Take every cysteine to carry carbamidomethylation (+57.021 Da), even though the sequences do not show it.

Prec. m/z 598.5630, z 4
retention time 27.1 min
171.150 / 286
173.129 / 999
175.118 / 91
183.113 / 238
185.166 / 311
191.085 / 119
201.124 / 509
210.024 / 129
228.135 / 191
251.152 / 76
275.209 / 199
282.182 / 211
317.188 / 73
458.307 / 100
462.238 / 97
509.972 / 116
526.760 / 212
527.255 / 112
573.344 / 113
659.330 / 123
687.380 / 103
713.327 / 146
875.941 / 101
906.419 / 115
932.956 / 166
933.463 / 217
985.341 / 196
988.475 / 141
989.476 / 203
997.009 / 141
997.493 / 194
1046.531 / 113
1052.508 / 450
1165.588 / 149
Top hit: VTVVQDNENVKLPEICYDKK
Match probability: 90%
Other contenders: nothing close
Formula: C104H171N27O35S | Calculated monoisotopic mass: 2390.2152 Da | Error: +3.2 ppm | Cleavages seen: 7 of 19 | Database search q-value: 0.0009 | Stretches of unproven order: V1-T2, V4-Q5, D6-K11, P13-I15, C16-D18
Ion assignments:
- 173.129: a(2)
- 183.113: b(2)-H2O
- 201.124: b(2)
- 228.135: int(VQ)
- 275.209: y(2)
- 282.182: b(3)-H2O
- 526.760: y(8) 2+
- 713.327: y(5)
- 932.956: y(15) 2+
- 933.463: y(15) 2+ iso1
- 988.475: y(16)-NH3 2+
- 1046.531: y(17) 2+
- 1052.508: y(8)
- 1165.588: y(9)

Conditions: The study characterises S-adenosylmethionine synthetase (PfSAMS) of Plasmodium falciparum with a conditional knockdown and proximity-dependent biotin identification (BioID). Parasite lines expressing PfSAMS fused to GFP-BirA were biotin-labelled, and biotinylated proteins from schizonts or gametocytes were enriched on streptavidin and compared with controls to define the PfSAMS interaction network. The sample: organism: Plasmodium falciparum; strain: NF54; extract: streptavidin pull-down of biotinylated proteins; method: nanoLC-MS/MS Orbitrap Exploris 480 DDA positive mode. The peptides result from digestion with trypsin. The technique used to fragment the peptides was HCD.